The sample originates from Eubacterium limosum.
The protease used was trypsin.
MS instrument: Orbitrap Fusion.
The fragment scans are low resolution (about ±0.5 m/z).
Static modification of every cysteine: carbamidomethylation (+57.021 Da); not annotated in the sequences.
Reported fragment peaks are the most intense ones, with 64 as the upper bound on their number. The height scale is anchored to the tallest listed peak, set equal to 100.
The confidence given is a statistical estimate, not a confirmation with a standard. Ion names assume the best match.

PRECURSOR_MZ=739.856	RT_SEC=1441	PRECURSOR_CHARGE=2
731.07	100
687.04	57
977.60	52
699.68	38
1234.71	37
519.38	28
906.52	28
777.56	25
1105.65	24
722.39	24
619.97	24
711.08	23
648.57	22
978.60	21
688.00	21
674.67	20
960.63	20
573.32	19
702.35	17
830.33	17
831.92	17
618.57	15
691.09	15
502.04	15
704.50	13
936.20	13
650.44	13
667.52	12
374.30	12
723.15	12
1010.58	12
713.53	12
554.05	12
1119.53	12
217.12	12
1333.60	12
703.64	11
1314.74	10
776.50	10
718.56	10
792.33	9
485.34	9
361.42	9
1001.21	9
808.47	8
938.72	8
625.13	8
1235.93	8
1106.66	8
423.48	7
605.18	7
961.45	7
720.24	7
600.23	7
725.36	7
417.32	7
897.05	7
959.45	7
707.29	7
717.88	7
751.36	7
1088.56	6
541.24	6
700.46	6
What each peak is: precursor-H2O 2+ at 731.07; y_9 at 977.60; y_11 at 1234.71; y_5 at 519.38; y_8 at 906.52; y_7 at 777.56; y_10 at 1105.65; y_6 at 648.57; y_9 M+1 at 978.60; y_12 2+ at 674.67; b_8 or y_9-NH3 at 960.63; b_5 at 573.32; b_6 at 702.35; b_3 at 374.30; a_2 at 217.12; b_12-H2O at 1314.74; b_4-NH3 at 485.34; y_3 at 361.42; y_10 M+1 at 1106.66; y_9-H2O at 959.45; y_10-NH3 at 1088.56
Best hit: MIEQAEEEGTLTK, 99%
Modified residues: none; Elemental formula: C61H103N15O25S; Theoretical neutral mass: 1477.6970 Da; Order taken from the database: G9-T10, L11-K13